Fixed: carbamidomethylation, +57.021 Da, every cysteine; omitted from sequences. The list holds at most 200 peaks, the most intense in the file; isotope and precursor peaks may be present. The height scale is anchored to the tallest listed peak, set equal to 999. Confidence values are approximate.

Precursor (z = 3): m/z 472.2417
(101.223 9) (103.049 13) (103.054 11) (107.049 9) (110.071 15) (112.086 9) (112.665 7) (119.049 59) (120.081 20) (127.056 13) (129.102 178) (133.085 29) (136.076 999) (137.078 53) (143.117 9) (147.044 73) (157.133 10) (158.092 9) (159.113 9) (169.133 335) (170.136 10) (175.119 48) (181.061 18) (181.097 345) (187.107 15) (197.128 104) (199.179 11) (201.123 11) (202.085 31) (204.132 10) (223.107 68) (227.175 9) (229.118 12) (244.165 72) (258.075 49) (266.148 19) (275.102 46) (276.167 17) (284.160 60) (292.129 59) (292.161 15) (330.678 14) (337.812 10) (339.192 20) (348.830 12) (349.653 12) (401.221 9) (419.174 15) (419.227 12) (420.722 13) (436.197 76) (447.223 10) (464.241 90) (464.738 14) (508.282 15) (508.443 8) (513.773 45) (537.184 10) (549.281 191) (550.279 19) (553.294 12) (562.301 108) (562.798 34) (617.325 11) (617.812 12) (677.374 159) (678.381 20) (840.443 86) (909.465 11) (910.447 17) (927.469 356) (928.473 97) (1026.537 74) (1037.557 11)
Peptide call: YQPVSYKLCTR
Reliability: high
Modifications: only the fixed ones
Formula: C63H99N17O18S
Error: -3.0 ppm
Explained intensity: 73%
Bond coverage: 9 of 10
Assignments: Imm-R-NH3 112.086, Imm-Y 136.076, Imm-Y M+1 137.078, y1-NH3 158.092, int. VS-CO 159.113, int. PV-CO 169.133, int. PV-CO M+1 170.136, y1 175.119, int. VS 187.107, int. PV 197.128, int. PVS-H2O 266.148, b2-NH3 275.102, y2 276.167, int. PVS 284.160, b2 292.129, y5-NH3++ 330.678, y5++ 339.192, y3-NH3 419.174, y6++ 420.722, y3 436.197, int. PVSY 447.223, y7++ 464.241, y8++ 513.773, y4 549.281, y4 M+1 550.279, y9-H2O++ 553.294, y9++ 562.301, y9++ M+1 562.798, y10-H2O++ 617.325, y10-NH3++ 617.812, y5 677.374, y5 M+1 678.381, y6 840.443, y7-H2O 909.465, y7-NH3 910.447, y7 927.469, y7 M+1 928.473, y8 1026.537

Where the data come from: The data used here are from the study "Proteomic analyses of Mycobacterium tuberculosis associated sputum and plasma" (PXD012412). Organisms in this study: Mycobacterium tuberculosis and Homo sapiens. Sample conditions: extract: FASP tryptic digest. Proteolytic enzyme: trypsin. Instrument and fragmentation method: Q Exactive, HCD.